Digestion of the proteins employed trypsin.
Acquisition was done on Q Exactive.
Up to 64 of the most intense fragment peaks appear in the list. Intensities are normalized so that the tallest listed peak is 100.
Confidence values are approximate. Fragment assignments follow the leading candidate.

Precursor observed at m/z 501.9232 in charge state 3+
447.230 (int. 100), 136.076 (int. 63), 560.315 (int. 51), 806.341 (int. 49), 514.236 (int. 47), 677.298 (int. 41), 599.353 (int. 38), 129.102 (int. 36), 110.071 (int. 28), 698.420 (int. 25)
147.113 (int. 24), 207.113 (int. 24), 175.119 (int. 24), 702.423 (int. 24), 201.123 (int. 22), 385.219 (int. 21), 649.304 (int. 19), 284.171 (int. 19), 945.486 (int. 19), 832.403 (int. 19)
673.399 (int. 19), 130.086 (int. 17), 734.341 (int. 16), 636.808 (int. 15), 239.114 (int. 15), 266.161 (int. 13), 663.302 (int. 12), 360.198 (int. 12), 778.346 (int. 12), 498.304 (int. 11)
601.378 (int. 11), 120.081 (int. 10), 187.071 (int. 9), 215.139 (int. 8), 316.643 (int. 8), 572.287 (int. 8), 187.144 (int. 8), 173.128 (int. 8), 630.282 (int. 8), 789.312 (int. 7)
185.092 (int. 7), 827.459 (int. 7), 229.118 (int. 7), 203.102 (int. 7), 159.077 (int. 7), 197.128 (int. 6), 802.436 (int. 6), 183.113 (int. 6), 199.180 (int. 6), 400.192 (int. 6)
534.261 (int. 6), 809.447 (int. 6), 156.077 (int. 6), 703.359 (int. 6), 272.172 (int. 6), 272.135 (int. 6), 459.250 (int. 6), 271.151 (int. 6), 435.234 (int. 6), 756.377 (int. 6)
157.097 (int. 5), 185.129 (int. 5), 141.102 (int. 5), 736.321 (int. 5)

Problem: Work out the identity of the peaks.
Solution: 147.11 -> y1; 284.17 -> y2; 385.22 -> y3; 498.30 -> y4; 599.35 -> y5; 698.42 -> y6; 827.46 -> y7; 271.15 -> b2; 400.19 -> b3; 514.24 -> b4; 677.30 -> b5; 806.34 -> b6; 129.10 -> y1-H2O; 130.09 -> y1-NH3; 266.16 -> y2-H2O; 809.45 -> y7-H2O; 789.31 -> b6-NH3; 649.30 -> a5; 778.35 -> a6; 110.07 -> imm H; 136.08 -> imm Y

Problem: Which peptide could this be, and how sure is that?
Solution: NRENYEVTLTHK 99%

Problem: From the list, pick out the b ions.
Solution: b2, b3, b4, b5 and b6.